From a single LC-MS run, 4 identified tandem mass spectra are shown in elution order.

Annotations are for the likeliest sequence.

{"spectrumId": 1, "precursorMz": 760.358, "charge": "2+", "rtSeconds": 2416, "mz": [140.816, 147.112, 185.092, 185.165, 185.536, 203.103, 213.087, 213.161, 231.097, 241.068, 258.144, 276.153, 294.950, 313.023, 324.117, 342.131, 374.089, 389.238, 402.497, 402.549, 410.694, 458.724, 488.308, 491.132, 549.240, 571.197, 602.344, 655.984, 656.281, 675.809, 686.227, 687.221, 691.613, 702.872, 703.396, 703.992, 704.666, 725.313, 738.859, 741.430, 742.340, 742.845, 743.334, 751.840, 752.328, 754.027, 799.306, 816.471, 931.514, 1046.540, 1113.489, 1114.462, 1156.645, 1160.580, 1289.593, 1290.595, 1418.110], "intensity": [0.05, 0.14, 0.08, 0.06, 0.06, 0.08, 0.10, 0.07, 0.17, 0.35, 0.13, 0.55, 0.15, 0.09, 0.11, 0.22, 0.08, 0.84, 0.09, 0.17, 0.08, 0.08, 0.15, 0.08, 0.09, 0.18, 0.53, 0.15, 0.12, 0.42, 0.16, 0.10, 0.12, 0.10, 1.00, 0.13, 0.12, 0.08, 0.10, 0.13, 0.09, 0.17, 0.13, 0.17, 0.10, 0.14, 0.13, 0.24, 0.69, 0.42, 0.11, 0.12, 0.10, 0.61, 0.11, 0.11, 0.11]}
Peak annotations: 147.112 (y1+ +K), 276.153 (y2+ +Q(deam)), 389.238 (y3+ +I), 488.308 (y4+ +V), 602.344 (y5+ +N), 703.396 (y6+ +T), 816.471 (y7+ +L), 931.514 (y8+ +D), 1046.540 (y9+ +D), 1160.580 (y10+ +N), 231.097 (b2+ +ET), 258.144 (y2-H2O+), 213.087 (b2-H2O+), 342.131 (b3-H2O+), 571.197 (b5-H2O+), 686.227 (b6-H2O+), 687.221 (b6-NH3+), 799.306 (b7-H2O+), 1113.489 (b10-H2O+), 1114.462 (b10-NH3+), 203.103 (a2+), 751.840 (prec-NH3++), 185.165 (internal-VI-CO), 213.161 (internal-VI)
Peptide matches:
- ETENDDLTNVIQ(deam)K	99%
Residues whose order the peaks leave open: E1-T2

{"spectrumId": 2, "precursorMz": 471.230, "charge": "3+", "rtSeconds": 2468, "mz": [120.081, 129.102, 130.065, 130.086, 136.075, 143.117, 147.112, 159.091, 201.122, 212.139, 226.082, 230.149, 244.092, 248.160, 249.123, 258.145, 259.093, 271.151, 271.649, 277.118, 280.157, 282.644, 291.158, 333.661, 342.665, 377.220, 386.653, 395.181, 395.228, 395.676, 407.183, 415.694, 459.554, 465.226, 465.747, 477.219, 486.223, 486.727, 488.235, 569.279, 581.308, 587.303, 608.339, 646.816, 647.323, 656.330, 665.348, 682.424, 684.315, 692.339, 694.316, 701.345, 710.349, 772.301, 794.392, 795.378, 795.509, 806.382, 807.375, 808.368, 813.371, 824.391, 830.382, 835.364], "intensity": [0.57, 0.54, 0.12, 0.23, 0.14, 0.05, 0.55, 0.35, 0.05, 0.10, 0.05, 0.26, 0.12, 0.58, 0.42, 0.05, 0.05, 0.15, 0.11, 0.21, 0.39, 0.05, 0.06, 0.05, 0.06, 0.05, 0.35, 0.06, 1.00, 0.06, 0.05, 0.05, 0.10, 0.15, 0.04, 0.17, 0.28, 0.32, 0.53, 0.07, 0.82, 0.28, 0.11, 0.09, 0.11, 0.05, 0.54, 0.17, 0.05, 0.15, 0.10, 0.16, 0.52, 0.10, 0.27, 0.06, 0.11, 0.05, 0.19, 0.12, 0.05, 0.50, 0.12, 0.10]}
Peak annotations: 147.112 (y1+ +K), 248.160 (y2+ +T), 395.228 (y3+ +F), 581.308 (y4+ +W), 291.158 (y4++), 710.349 (y5+ +E), 824.391 (y6+ +N), 230.149 (b2+ +TK), 488.235 (b4+ +EE), 587.303 (b5+ +V), 701.345 (b6+ +N), 830.382 (b7+ +E), 415.694 (b7++), 129.102 (y1-H2O+), 130.086 (y1-NH3+), 377.220 (y3-H2O+), 282.644 (y4-NH3++), 692.339 (y5-H2O+), 806.382 (y6-H2O+), 646.816 (y10-NH3++), 212.139 (b2-H2O+), 684.315 (b6-NH3+), 342.665 (b6-NH3++), 407.183 (b7-NH3++), 465.226 (prec-NH3+++), 226.082 (internal-NE-H2O), 244.092 (internal-NE), 249.123 (internal-FT), 258.145 (internal-KE), 259.093 (internal-EE), 120.081 (imm. F), 159.091 (imm. W), 647.323 (y10-NH3++ isotope)
Peptide matches:
- TKEEVNEWFTK selected as M+1	90%
Residues whose order the peaks leave open: T1-K2

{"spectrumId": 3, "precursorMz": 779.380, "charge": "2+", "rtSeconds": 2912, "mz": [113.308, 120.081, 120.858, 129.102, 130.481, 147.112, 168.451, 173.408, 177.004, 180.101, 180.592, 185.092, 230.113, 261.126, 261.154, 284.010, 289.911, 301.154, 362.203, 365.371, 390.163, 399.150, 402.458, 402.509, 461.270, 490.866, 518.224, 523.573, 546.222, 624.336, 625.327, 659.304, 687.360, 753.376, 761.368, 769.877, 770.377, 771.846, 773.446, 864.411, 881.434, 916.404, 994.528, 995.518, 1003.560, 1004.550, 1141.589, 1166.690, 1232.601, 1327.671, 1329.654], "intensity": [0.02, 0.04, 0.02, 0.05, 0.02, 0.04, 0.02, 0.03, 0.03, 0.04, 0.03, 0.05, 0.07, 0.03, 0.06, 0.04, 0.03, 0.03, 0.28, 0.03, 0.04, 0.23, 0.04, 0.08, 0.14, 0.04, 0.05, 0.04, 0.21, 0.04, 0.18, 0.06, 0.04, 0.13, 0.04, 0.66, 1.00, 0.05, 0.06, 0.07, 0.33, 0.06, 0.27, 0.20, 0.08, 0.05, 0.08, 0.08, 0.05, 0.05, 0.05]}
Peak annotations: 147.112 (y1+ +K), 261.154 (y2+ +N), 362.203 (y3+ +T), 461.270 (y4+ +V), 624.336 (y5+ +Y), 753.376 (y6+ +E), 881.434 (y7+ +Q), 994.528 (y8+ +L), 1141.589 (y9+ +F), 230.113 (b2+ +QT), 301.154 (b3+ +A), 129.102 (y1-H2O+), 864.411 (y7-NH3+), 399.150 (b4-NH3+), 546.222 (b5-NH3+), 659.304 (b6-NH3+), 916.404 (b8-NH3+), 769.877 (prec-H2O++), 770.377 (prec-NH3++), 120.081 (imm. F)
Peptide matches:
- QTADFLQEYVTNK selected as M+1	90%
Residues whose order the peaks leave open: Q1-T2

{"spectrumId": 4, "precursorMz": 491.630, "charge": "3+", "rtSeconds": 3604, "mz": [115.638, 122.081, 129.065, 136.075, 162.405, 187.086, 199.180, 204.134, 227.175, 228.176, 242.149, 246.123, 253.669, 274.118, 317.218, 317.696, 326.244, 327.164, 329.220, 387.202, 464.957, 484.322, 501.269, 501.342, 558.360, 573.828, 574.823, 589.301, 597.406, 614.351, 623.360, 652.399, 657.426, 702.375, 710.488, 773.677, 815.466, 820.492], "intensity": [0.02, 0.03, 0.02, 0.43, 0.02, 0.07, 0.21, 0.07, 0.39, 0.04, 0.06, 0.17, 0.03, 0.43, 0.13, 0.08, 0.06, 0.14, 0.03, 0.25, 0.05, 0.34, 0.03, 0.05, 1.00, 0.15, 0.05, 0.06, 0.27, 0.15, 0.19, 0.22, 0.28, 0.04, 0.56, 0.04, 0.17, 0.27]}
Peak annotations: 204.134 (y2+ +GK), 317.218 (y3+ +I), 501.342 (y5+ +AI), 558.360 (y6+ +G), 657.426 (y7+ +V), 329.220 (y7++), 820.492 (y8+ +Y), 573.828 (y11++ +PTQ), 623.360 (y12++ +V), 227.175 (b2+ +LL), 326.244 (b3+ +V), 652.399 (b6+ +PTQ), 815.466 (b7+ +Y), 614.351 (y12-H2O++), 199.180 (a2+), 129.065 (internal-GA), 242.149 (internal-GAI), 327.164 (internal-PTQ), 589.301 (internal-PTQYV), 136.075 (imm. Y), 228.176 (b2+ isotope)
Peptide matches:
- LLVPTQYVGAIIGK selected as M+1	90%
Residues whose order the peaks leave open: P4-Q6, A10-I11, G13-K14

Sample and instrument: The sample is from Homo sapiens. Proteolysis was carried out with trypsin. The peptide ions were fragmented by HCD.